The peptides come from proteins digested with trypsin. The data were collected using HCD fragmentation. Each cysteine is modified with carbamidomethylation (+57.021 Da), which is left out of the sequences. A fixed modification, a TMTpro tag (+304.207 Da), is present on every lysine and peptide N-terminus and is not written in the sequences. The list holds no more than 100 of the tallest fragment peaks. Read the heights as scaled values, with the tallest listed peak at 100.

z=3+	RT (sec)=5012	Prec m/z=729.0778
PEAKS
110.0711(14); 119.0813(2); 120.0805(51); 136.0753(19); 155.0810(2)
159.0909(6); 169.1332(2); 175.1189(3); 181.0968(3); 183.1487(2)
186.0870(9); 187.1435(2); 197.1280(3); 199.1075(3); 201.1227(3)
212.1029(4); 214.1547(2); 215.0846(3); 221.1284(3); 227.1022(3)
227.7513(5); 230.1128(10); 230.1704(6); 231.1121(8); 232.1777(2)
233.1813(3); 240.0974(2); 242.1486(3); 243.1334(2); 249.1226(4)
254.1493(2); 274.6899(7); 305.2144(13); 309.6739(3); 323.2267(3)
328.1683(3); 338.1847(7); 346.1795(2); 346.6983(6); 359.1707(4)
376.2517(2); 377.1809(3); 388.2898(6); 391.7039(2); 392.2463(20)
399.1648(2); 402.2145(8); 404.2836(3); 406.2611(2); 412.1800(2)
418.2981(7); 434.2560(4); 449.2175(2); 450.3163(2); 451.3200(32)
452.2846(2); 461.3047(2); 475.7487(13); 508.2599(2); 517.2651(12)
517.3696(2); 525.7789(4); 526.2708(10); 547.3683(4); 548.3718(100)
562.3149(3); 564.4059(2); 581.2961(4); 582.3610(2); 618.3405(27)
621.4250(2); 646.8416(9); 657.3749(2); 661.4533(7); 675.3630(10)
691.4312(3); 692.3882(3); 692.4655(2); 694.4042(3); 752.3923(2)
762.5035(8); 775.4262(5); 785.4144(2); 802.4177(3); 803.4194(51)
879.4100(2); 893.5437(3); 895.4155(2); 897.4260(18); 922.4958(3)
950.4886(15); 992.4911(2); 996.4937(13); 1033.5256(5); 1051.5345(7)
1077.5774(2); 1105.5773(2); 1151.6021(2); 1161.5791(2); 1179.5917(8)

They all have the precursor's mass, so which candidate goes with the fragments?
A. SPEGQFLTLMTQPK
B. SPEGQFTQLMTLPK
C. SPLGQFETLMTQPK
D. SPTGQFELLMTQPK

B fits best.

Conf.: secure, 99%
Assigned peaks: 120.0805 imm F, 186.0870 int. GQ, 199.1075 int. PE-CO, 212.1029 int. TQ-H2O, 214.1547 int. QL-CO, 221.1284 int. FT-CO, 227.1022 int. PE, 230.1128 int. TQ, 231.1121 int. FT-H2O, 242.1486 int. QL, 249.1226 int. FT, 274.6899 y_2++, 305.2144 intact tag, 328.1683 int. LMT-H2O, 346.1795 int. LMT, 359.1707 int. QFT-H2O, 377.1809 int. QFT, 392.2463 b_1, 412.1800 int. PEGQ, 451.3200 y_1, 461.3047 a_2, 548.3718 y_2, 618.3405 b_3, 661.4533 y_3, 675.3630 b_4, 762.5035 y_4, 775.4262 a_5, 785.4144 b_5-H2O, 803.4194 b_5, 893.5437 y_5, 922.4958 a_6, 950.4886 b_6, 1033.5256 b_7-H2O, 1051.5345 b_7, 1151.6021 a_8, 1161.5791 b_8-H2O, 1179.5917 b_8